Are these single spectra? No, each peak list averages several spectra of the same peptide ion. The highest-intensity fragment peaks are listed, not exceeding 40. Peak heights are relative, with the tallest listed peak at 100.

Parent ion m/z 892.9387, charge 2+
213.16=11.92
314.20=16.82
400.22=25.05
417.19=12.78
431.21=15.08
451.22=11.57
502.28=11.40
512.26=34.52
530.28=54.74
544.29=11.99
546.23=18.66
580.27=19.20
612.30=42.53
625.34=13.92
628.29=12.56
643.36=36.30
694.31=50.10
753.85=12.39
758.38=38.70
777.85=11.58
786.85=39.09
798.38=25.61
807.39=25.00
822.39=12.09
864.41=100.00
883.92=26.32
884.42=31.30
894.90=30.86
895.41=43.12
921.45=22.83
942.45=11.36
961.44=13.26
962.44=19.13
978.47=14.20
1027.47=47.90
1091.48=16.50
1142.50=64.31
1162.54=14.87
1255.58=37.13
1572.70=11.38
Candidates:
  IVTSEIDYGLNEEFR | 99%
Modified residues: none
Chemical formula: C79H121N19O28
Theoretical neutral mass: 1783.8628 Da
Matched intensity: 72%
Cleavages seen: 10 of 14
Stretches of unproven order: I1-V2, S4-E5, E13-R15
Fragment ions:
451.22  y3
580.27  y4
694.31  y5
807.39  y6
864.41  y7
1027.47  y8
1142.50  y9
1255.58  y10
628.29  y10^2+
1572.70  y13
786.85  y13^2+
213.16  b2
314.20  b3
530.28  b5
643.36  b6
758.38  b7
921.45  b8
978.47  b9
777.85  y13-H2O^2+
512.26  b5-H2O
625.34  b6-H2O
502.28  a5
883.92  prec-H2O^2+
884.42  prec-NH3^2+
417.19  internal VTSE
431.21  internal TSEI

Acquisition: The sample comes from Zea mays. The fragmentation method was CID.